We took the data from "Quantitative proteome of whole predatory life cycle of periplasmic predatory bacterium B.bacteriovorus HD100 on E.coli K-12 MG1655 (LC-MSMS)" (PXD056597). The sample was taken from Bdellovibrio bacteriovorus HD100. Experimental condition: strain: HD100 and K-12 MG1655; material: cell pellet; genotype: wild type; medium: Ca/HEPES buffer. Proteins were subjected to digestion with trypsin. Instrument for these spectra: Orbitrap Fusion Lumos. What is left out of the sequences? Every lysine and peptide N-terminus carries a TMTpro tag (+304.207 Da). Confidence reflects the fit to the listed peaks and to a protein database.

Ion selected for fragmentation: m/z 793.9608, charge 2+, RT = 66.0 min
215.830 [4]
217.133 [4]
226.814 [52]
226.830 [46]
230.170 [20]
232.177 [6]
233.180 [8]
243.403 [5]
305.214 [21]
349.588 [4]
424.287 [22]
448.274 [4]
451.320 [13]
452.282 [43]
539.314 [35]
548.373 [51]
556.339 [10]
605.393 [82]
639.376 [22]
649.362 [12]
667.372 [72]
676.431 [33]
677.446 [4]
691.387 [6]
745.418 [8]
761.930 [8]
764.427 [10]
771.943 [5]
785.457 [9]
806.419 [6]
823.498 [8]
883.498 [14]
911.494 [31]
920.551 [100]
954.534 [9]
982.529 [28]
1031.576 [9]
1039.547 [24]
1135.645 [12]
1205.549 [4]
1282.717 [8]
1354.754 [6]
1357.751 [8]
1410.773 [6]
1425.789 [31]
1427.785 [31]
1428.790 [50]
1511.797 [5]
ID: FSQPFAGPK (secure, 99%)
PTMs: only the fixed ones
Molecular formula: C63[13C]14H117N13[15N]4O18
Cleavages seen: 8 of 8
Protein's organism: Bdellovibrio bacteriovorus
Residues the ladder does not order: none
Assignments: 920.551 -> y6; 605.393 -> y3; 667.372 -> b3; 548.373 -> y2; 452.282 -> b1; 539.314 -> b2; 676.431 -> y4; 911.494 -> b5; 982.529 -> b6; 1039.547 -> b7; 639.376 -> a3; 424.287 -> a1; 305.214 -> cleaved tag; 883.498 -> a5; 451.320 -> y1; 1135.645 -> y8; 649.362 -> b3-H2O; 764.427 -> b4; 1031.576 -> y7-NH3; 954.534 -> a6; 823.498 -> y5